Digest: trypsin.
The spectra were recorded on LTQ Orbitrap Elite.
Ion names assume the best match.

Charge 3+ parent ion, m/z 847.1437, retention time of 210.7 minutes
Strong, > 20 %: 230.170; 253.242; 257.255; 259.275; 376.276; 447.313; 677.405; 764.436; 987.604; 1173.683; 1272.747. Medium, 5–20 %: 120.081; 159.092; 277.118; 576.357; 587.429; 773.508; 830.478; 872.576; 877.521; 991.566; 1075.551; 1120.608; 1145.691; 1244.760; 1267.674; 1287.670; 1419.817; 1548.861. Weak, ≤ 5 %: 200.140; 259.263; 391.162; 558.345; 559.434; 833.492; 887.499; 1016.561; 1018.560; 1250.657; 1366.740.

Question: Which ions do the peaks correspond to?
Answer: 376.276 is y1 +K[+229.1629], 447.313 is y2 +A, 576.357 is y3 +E, 677.405 is y4 +T, 764.436 is y5 +S, 877.521 is y6 +L, 991.566 is y7 +N, 1120.608 is y8 +E, 1267.674 is y9 +F, 1366.740 is y10 +V, 587.429 is b1 +[+229.1629]-K[+229.1629], 773.508 is b2 +W, 872.576 is b3 +V, 987.604 is b4 +D, 1173.683 is b5 +W, 1272.747 is b6 +V, 1419.817 is b7 +F, 1548.861 is b8 +E, 558.345 is y3-H2O, 1250.657 is y9-NH3, 559.434 is a1, 1145.691 is a5, 1244.760 is a6, 277.118 is int. FE, 391.162 is int. FEN, 120.081 is immonium F, 159.092 is immonium W, 230.170 is whole tag

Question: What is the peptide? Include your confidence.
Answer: [+229.1629]-K[+229.1629]WVDWVFENLSTEAK[+229.1629], firm, 99%

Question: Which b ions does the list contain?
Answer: b1, b2, b3, b4, b5, b6, b7 and b8.

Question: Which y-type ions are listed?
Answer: y1, y2, y3, y4, y5, y6, y7, y8, y9 and y10.

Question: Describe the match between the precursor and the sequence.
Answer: theoretical_mz=847.1436; error=+0.1 ppm.

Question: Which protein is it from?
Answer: EF-hand domain-containing protein (MGAL_10B074860, A0A8B6GHU1), residues 165 to 179 (other genes whose proteins hold it: 1).